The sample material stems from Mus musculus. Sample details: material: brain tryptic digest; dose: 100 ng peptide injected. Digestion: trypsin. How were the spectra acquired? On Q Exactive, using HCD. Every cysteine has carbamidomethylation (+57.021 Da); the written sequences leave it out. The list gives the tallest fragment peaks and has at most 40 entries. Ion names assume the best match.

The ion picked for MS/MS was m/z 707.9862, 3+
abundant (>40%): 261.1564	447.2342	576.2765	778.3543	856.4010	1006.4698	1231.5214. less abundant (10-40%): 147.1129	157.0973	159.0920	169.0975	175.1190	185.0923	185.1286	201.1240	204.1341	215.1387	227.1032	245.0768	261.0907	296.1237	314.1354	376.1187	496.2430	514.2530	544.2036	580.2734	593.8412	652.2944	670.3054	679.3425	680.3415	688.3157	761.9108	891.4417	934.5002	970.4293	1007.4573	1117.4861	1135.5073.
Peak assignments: y1+ at 147.1129; y2+ at 204.1341; y3+ at 261.1564; y4+ at 447.2342; y5+ at 576.2765; y7+ at 778.3543; y8+ at 891.4417; y9+ at 1006.4698; y10+ at 1135.5073; b2+ at 185.0923; b3+ at 314.1354; b5+ at 514.2530; b7+ at 688.3157; b9+ at 856.4010; b12+ at 1231.5214; y10-H2O+ at 1117.4861; b3-H2O+ at 296.1237; b5-H2O+ at 496.2430; b7-H2O+ at 670.3054; a2+ at 157.0973; int. PA at 169.0975; int. LA at 185.1286; int. SL at 201.1240; int. PE at 227.1032; int. ED at 245.0768; int. ME at 261.0907; int. MED at 376.1187; immonium W at 159.0920
Proposed peptide: SPESLSSPAMEDLAMEWGGK
Estimated probability: 0.99
Not ruled out: none in contention
Mods: none
Calculated mass: 2120.9395 Da
Precursor error: -1.3 ppm
Intensity explained: 79%
Source protein: Microtubule-associated protein 1A (Map1a, Q9QYR6)
Position in protein: 1310-1329
Species: Mus musculus
Precursor neutral mass: 2120.937 Da